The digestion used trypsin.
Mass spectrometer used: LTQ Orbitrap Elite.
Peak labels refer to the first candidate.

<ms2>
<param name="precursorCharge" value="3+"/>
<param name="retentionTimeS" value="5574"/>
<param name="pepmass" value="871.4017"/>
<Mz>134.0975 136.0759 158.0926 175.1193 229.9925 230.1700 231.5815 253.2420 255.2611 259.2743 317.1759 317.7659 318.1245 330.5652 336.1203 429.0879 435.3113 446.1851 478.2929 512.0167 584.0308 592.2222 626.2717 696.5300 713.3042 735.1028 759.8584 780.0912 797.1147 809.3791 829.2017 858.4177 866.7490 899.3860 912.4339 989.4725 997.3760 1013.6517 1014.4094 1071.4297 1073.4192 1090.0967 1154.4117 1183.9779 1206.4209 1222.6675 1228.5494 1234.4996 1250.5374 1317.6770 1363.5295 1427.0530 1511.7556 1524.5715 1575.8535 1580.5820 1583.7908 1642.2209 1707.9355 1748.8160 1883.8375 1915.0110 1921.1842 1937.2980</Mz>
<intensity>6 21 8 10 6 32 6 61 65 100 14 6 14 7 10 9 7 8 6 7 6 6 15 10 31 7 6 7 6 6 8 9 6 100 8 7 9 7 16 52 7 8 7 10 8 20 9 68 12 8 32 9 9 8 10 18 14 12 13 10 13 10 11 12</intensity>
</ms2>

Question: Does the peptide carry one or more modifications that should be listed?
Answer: Yes. Mods: a TMT 6/10/11-plex tag on the N-terminus, a TMT 6/10/11-plex tag on K1, carbamidomethylation on C7 and carbamidomethylation on C16.

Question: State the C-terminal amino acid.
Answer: Arginine (R).

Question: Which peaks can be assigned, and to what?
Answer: 175.1193 -> y1, 626.2717 -> y4, 713.3042 -> y5, 899.3860 -> y6, 1014.4094 -> y7, 1071.4297 -> y8, 1234.4996 -> y9, 1363.5295 -> y10, 1580.5820 -> y12, 158.0926 -> y1-NH3, 318.1245 -> y2-NH3, 446.1851 -> y3-NH3, 997.3760 -> y7-NH3, 336.1203 -> internal YGD, 136.0759 -> imm. Y, 230.1700 -> intact tag

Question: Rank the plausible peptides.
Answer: [+229.1629]-K[+229.1629]TENTGC[+57.0215]EYGDWSYQC[+57.0215]R
Estimated confidence: 99%
Other possibilities: none in contention

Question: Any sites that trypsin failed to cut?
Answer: Missed cleavages: 1; C-terminal to K1.

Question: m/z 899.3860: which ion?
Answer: The peak at m/z 899.3860 is y6: the last 6 residues (WSYQCR), charge 1+.

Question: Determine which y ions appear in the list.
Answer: y1, y4, y5, y6, y7, y8, y9, y10 and y12.

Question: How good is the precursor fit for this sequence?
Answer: Calculated m/z: 871.4018; error: -0.2 ppm.